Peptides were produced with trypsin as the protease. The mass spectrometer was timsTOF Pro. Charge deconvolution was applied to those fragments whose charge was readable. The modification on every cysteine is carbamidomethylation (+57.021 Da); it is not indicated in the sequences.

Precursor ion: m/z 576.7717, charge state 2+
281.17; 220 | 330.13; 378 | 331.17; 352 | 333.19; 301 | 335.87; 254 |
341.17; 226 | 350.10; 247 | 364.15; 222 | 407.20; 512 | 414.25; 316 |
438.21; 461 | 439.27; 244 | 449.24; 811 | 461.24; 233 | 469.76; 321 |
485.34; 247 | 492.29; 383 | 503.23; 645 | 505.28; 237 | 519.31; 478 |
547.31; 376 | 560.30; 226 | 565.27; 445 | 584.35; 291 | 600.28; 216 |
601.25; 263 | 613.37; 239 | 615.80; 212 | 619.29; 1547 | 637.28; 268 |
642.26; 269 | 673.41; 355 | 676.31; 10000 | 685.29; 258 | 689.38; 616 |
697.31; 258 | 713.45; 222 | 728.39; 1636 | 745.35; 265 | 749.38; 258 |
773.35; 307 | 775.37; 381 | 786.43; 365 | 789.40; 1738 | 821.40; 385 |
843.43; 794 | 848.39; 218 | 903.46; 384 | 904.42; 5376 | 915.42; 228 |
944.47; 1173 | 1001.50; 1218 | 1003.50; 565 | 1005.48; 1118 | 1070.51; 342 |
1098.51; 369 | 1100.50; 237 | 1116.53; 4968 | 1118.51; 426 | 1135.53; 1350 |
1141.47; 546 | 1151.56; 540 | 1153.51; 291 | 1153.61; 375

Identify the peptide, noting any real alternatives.
* FTN[Deamidated]IGPDTMR - 99%

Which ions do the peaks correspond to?
676.31 [y6]; 904.42 [y8]; 789.40 [y7]; 619.29 [y5]; 1005.48 [y9]; 503.23 [y9++]; 407.20 [y3]; 364.15 [b3]

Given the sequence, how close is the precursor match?
Using the theoretical m/z of 576.7713, one obtains an error of +0.6 ppm.

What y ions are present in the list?
y3, y5, y6, y7, y8 and y9.

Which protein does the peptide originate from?
Fibronectin (FN1, P02751), residues 1366 to 1375.

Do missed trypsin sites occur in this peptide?
Missed sites: 0.